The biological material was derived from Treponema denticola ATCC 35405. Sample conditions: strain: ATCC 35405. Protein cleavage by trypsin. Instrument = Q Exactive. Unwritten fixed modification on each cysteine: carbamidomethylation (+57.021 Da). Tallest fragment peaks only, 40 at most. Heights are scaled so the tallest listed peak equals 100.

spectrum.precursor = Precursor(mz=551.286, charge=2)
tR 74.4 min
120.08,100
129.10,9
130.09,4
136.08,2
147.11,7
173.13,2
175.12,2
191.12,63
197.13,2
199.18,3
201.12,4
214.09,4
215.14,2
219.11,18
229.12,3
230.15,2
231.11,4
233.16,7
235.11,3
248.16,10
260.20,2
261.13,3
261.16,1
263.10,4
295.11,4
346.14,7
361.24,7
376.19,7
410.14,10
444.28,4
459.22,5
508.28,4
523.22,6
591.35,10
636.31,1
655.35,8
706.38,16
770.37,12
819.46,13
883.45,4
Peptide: AFIDFM[Oxidation]LTK
ID confidence: 99%
Formula: C52H80N10O14S
Matched intensity: 92%
Species: Treponema denticola
Precursor neutral mass: 1100.557 Da
Explained peaks: y1 at 147.11, y2 at 248.16, y3 at 361.24, y4 at 508.28, y5 at 655.35, y6 at 770.37, y7 at 883.45, b2 at 219.11, y1-H2O at 129.10, y1-NH3 at 130.09, y2-H2O at 230.15, y4-CH4SO at 444.28, y5-CH4SO at 591.35, y6-CH4SO at 706.38, y7-CH4SO at 819.46, a2 at 191.12, int. LT-H2O at 197.13, int. ID-CO at 201.12, int. LT at 215.14, int. ID at 229.12, int. FI-CO at 233.16, int. DF-CO at 235.11, int. M[Oxidation]L at 261.13, int. FI at 261.16, int. DF at 263.10, int. FM[Oxidation] at 295.11, int. FID at 376.19, int. DFM[Oxidation] at 410.14, int. IDFM[Oxidation] at 523.22, imm. F at 120.08